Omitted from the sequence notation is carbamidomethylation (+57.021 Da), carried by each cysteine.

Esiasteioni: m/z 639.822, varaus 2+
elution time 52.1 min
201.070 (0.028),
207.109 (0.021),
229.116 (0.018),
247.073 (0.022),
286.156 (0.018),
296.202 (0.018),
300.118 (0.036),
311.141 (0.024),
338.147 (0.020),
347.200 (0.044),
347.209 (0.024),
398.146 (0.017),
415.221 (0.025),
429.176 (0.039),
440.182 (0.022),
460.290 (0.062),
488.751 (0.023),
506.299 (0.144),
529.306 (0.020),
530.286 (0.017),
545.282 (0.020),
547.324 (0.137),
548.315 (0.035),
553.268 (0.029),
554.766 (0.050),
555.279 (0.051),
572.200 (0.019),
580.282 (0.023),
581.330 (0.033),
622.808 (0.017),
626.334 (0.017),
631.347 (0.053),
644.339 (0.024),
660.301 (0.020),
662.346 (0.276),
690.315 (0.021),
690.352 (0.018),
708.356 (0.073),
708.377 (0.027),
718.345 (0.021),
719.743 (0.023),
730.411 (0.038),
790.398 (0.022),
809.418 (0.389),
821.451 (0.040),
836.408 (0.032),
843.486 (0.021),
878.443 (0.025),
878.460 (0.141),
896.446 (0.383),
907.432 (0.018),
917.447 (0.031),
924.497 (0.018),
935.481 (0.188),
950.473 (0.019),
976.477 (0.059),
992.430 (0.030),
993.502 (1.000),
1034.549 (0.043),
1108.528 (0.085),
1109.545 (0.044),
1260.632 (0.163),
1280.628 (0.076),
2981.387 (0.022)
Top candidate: GIDPSFDSLATR (prob. 0.99)
Elemental formula: C55H87N15O20 | Backbone bonds with an ion: 8 of 11 | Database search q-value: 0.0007 | Source protein: SAM domain-containing protein (VCS650_LOCUS10412, A0A814B1G0) | Protein positions: 509-520
Peak assignments: 993.50 y9; 809.42 y7; 896.45 y8; 662.35 y6; 547.32 y5; 1108.53 y10; 460.29 y4; 976.48 y9-NH3; 554.77 y10²⁺; 347.20 y3; 300.12 DPS internal; 878.44 y8-H2O; 644.34 y6-H2O; 529.31 y5-H2O; 229.12 ID internal; 530.29 y5-NH3

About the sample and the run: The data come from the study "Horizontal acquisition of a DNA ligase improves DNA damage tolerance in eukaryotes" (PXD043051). The sample material stems from Adineta vaga. The digesting enzyme was trypsin. Run on timsTOF Pro.